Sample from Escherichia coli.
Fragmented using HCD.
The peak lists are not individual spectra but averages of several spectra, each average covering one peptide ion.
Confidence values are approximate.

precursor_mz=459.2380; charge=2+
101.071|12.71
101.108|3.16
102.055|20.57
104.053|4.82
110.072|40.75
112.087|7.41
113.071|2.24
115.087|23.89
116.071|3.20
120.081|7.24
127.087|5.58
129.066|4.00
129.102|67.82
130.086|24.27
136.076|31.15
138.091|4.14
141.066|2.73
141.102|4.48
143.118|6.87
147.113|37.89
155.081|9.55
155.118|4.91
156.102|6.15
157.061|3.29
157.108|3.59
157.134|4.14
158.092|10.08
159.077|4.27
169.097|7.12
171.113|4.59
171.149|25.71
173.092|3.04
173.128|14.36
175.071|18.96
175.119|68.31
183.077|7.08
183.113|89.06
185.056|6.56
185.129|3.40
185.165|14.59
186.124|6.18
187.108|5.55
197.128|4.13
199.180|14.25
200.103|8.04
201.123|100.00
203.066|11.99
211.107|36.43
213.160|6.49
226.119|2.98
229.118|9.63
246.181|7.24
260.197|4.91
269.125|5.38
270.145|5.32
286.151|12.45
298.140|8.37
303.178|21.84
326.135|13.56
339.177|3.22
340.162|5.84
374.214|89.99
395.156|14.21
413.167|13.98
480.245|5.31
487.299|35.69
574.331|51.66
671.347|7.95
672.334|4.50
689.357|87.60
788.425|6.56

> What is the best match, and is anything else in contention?
  EVDSLAQR	confident, 99%

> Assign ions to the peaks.
101.071: imm Q
102.055: a1
112.087: imm R-17
157.108: y1-18
157.134: LA-28 internal
158.092: y1-17
175.071: DS-28 internal
175.119: y1
185.056: DS-18 internal
185.129: LA internal
200.103: AQ internal
201.123: a2
203.066: DS internal
211.107: b2-18
229.118: b2
286.151: y2-17
303.178: y2
326.135: b3-18
374.214: y3
413.167: b4-18
487.299: y4
574.331: y5
671.347: y6-18
672.334: y6-17
689.357: y6
788.425: y7

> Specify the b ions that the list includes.
b2.

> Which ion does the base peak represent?
At m/z 201.123: a2, corresponding to the first 2 residues (EV), charge 1+, minus CO.

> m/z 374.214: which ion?
The peak at m/z 374.214 belongs to y3, i.e. the last 3 residues (AQR), charge 1+.

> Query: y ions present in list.
y1, y2, y3, y4, y5, y6 and y7.